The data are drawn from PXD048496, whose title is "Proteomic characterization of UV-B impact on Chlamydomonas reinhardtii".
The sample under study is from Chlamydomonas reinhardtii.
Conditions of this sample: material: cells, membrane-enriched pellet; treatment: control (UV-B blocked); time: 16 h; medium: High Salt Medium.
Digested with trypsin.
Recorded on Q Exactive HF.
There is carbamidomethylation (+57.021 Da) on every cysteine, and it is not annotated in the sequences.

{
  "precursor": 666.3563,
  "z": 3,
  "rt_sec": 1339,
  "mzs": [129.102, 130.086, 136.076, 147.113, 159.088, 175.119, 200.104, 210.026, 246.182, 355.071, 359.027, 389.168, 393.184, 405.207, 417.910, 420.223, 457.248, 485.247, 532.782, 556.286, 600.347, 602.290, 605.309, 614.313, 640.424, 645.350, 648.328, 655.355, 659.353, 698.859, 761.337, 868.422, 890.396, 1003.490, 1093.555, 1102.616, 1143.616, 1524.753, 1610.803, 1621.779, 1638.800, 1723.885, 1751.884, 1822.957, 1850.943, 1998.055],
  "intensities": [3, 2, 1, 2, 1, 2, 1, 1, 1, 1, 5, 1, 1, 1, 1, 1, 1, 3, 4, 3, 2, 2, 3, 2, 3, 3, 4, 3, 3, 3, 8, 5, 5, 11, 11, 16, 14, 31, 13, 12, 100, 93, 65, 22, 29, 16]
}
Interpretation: RAQEAVVN[-17.0265]GRPFSENLVK
Confidence: 0.35
Assignments:
y1+	147.113
y2+	246.182
b4+	485.247
b5+	556.286
b6+	655.355
b10++	532.782
b14+	1524.753
b15+	1638.800
b16+	1751.884
b17+	1850.943
y1-H2O+	129.102
y1-NH3+	130.086
y17-H2O+	1822.957
b11-H2O+	1143.616
b15-NH3+	1621.779
a15+	1610.803
a16+	1723.885
int AQ	200.104